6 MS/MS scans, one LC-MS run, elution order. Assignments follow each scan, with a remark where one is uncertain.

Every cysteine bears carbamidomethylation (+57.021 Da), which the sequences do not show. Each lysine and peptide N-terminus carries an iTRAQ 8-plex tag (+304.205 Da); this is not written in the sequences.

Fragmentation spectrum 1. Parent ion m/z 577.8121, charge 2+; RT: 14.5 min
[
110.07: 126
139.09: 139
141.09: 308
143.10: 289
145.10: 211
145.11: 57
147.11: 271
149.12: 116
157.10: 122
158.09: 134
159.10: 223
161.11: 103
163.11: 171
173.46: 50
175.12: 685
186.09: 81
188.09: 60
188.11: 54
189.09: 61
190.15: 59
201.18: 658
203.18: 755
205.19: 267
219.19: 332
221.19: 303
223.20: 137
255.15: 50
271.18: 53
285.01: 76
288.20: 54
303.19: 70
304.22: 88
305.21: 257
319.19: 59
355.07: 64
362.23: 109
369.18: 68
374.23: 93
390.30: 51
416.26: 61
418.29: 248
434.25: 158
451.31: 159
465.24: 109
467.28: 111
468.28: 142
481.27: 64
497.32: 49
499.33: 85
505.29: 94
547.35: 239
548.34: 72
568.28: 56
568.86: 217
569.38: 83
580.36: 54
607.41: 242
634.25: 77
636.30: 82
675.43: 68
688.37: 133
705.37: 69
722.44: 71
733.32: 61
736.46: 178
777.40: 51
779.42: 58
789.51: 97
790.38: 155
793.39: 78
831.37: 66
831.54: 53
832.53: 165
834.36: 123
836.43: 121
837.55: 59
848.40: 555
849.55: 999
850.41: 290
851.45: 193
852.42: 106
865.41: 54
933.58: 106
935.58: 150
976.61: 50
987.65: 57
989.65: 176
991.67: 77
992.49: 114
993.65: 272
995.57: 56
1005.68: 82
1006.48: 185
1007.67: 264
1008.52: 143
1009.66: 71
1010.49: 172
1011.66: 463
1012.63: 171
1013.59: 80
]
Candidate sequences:
* CGNTQLR as its M+2 isotope (0.65)
Labelled peaks: y1 at 175.12, b5-NH3 at 848.40, y1-NH3 at 158.09, y6 at 688.37, b1 at 465.24, b3 at 636.30, y3 at 416.26, b5 at 865.41, y2 at 288.20, y2-NH3 at 271.18

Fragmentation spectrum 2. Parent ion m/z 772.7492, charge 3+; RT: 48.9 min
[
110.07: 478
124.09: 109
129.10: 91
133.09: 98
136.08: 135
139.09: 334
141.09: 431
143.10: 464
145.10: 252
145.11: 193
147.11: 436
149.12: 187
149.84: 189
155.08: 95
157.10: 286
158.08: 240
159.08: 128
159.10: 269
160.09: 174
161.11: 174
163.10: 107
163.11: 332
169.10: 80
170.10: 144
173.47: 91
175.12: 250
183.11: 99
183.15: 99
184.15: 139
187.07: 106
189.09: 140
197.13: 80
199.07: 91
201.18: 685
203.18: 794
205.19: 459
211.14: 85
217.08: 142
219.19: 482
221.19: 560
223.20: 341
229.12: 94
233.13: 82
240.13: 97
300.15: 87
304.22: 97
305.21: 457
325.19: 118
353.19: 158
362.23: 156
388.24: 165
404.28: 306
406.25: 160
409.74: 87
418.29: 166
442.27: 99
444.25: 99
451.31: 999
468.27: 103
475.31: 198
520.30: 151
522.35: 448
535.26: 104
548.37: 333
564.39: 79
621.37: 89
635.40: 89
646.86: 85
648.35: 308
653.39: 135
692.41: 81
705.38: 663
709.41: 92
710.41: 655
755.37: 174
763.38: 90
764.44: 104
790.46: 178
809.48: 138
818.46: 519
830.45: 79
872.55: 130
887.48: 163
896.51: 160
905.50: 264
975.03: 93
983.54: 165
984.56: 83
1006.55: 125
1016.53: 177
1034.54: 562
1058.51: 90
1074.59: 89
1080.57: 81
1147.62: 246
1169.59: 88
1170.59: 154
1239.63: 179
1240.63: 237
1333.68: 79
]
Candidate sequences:
* TNQGISELN(deam)ASSVGMAK (0.75)
* TNQGISELNASSVGMAK as its M+1 isotope (0.15)
Labelled peaks for the leading candidate: y1 at 451.31, b4 at 705.38, y4 at 710.41, b7 at 1034.54, b5 at 818.46, whole tag at 305.21, y2 at 522.35, b3 at 648.35, b6 at 905.50, b8 at 1147.62, a5 at 790.46, b7-H2O at 1016.53, y7 at 983.54, b6-H2O at 887.48, b1 at 406.25, y6 at 896.51, b2 at 520.30, y5 at 809.48, y3 at 653.39, y9 at 1169.59, LN(deam)A internal at 300.15, b10 at 1333.68

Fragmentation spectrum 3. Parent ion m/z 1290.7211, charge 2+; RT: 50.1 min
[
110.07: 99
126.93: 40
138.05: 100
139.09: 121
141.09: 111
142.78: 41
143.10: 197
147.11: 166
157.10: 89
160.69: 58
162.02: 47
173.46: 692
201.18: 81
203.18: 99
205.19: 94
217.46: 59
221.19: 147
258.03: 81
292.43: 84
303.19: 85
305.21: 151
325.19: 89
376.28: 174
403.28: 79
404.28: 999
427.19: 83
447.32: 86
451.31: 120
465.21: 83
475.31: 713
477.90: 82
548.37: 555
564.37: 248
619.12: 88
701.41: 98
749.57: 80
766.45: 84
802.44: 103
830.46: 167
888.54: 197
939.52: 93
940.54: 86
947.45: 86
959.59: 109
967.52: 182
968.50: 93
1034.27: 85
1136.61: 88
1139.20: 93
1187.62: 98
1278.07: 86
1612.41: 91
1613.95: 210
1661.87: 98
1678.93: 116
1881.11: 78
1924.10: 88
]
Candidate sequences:
* VAPEEHPTLLTEAP(ox)LNPK (0.60)
* VAPEEHPTLLTEAPLNP(ox)K (0.10)
Labelled peaks for the leading candidate: b1 at 404.28, b2 at 475.31, y2 at 548.37, y12 at 1613.95, y5 at 888.54, b6 at 967.52, a1 at 376.28, b5 at 830.46, whole tag at 305.21, y1 at 451.31, y6 at 959.59, b12-H2O++ at 802.44, imm(H) at 110.07, b4 at 701.41, a6 at 939.52, a2 at 447.32, y14++ at 940.54

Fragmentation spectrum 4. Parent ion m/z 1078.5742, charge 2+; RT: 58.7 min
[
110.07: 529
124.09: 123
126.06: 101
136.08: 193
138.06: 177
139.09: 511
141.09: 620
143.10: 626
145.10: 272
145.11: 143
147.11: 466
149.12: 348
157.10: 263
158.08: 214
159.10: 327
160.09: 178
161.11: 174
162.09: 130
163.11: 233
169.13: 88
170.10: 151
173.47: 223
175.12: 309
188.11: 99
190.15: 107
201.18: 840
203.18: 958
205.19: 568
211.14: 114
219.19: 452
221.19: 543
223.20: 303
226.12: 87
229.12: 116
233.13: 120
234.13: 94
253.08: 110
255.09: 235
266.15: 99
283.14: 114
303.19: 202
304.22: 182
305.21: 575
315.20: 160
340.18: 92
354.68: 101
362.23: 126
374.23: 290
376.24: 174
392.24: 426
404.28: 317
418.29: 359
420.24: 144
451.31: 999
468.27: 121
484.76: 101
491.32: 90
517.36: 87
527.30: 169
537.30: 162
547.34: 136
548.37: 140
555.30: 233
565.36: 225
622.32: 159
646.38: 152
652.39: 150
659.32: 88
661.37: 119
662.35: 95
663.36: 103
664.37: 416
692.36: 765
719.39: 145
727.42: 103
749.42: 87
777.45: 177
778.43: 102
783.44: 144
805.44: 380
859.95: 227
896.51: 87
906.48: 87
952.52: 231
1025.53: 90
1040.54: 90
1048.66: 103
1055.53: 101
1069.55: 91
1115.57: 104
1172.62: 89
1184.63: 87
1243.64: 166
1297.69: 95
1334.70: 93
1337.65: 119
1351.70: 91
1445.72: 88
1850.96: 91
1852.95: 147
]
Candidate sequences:
* SYHIFYQIM(ox)SNK as its M+1 isotope (0.99)
Share of listed intensity explained: 25%
Bonds covered: 10 of 11
Order not fixed by the main ion series: I8-M9
Labelled peaks: y1 at 451.31, b3 at 692.36, imm(H) at 110.07, b1 at 392.24, a3 at 664.37, b4 at 805.44, b2 at 555.30, b5 at 952.52, y2 at 565.36, imm(Y) at 136.08, a4 at 777.45, a2 at 527.30, b7 at 1243.64, b2-H2O at 537.30, b7++ at 622.32, y3 at 652.39, b6 at 1115.57, precursor-NH3++ at 1069.55

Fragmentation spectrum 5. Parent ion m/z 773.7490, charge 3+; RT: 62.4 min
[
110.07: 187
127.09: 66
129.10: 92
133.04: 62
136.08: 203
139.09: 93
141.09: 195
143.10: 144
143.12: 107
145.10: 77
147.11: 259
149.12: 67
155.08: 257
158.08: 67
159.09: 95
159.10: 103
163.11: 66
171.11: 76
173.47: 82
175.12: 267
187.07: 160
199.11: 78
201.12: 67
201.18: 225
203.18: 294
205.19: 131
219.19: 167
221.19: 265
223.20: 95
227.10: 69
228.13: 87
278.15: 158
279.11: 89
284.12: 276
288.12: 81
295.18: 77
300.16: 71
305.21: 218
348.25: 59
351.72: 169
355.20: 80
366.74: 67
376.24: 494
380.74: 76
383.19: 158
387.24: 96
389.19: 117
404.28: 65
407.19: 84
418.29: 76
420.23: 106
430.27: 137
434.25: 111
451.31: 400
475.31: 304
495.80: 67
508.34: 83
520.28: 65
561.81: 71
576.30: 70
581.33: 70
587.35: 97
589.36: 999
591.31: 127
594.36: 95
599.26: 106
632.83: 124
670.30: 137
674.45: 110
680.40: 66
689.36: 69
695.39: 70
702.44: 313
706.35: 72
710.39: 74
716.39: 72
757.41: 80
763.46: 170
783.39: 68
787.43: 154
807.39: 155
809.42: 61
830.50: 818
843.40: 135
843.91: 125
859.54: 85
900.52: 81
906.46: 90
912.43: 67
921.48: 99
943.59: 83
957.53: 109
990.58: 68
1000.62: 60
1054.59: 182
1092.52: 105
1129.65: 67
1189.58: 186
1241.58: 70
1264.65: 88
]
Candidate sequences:
* RWLVMCNPGLAEVIAER as its M+1 isotope (0.90)
Share of listed intensity explained: 14%
Bonds covered: 10 of 16
Order not fixed by the main ion series: R1-L3, C6-N7, V13-E16
Labelled peaks: y1 at 175.12, y10 at 1054.59, y7 at 787.43, b4++ at 430.27, b7++ at 632.83, y9 at 957.53, y5 at 587.35, imm(W) at 159.09, b7 at 1264.65, b4 at 859.54, y8 at 900.52, b10-H2O++ at 757.41, b3++ at 380.74, y6 at 716.39, y11-NH3++ at 576.30, b5 at 990.58, b5++ at 495.80, imm(C(cam)) at 133.04

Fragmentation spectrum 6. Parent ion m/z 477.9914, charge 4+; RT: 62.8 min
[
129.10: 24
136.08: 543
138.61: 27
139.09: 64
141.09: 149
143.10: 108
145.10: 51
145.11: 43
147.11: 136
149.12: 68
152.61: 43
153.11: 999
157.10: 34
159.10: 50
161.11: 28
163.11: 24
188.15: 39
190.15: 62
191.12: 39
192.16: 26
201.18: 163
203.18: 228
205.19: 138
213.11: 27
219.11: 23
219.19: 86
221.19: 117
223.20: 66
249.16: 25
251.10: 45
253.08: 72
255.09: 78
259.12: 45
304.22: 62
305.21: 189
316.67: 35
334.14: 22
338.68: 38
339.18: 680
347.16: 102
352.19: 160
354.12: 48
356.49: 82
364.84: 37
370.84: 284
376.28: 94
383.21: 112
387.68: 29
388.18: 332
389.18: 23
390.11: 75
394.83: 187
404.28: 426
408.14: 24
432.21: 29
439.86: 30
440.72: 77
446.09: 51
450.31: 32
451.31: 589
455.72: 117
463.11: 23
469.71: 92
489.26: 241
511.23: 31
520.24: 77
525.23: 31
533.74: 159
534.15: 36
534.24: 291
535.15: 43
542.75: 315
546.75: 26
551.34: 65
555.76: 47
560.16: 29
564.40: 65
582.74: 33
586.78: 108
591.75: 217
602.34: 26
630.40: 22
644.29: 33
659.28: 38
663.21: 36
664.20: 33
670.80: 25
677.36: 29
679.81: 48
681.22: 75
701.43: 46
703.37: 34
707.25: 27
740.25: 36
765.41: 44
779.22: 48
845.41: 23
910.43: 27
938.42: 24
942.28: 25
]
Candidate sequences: no reliable match

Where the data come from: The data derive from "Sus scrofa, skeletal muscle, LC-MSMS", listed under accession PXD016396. Sampled organism(s): Sus scrofa domesticus. Muscle lysed in SDS/urea buffer with PMSF, reduced with TCEP, alkylated with iodoacetamide, trypsin digested, iTRAQ 8-plex labelled, pooled and fractionated; nano-LC-MS/MS on an Orbitrap instrument. Enzymatic digestion was performed using trypsin. Setup: Orbitrap Fusion, HCD.